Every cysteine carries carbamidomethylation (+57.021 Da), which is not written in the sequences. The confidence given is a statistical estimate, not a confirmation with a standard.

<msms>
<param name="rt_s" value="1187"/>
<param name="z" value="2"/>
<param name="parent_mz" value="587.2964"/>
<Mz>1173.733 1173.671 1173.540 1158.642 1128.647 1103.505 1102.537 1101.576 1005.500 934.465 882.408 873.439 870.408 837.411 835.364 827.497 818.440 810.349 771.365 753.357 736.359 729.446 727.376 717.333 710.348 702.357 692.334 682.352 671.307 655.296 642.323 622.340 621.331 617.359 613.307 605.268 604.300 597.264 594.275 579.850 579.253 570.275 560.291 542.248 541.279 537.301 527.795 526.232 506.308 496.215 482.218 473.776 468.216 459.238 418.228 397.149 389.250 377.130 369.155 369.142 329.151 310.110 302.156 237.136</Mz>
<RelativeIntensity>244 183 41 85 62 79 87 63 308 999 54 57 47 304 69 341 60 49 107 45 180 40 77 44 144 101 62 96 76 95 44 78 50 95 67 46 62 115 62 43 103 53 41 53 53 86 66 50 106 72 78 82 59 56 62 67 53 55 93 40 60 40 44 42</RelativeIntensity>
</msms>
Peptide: APAPTDDLFAR, probability 99%
Error: -3.7 ppm; Explained intensity: 34%; Bond coverage: 7 of 10; Protein's organism: Mus musculus; Neutral mass: 1172.578 Da; Residues whose order the peaks leave open: L8-R11
Assigned peaks: y8 934.465, y9 1005.500, y7 837.411, y6 736.359, y4 506.308, y10 1102.537, y5-NH3 604.300, int. PTDDL 542.248, y5 621.331

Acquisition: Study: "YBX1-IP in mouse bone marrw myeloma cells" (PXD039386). The specimen is from Mus musculus. Recorded for this sample: material: bone marrow myeloma cells; treatment: immunoprecipitation with anti-YBX1 antibody; extract: YBX1 immunoprecipitate, in-gel trypsin digest. Cleaved with trypsin. The peptide ions were fragmented by CID; the mass spectrometer was Q Exactive HF.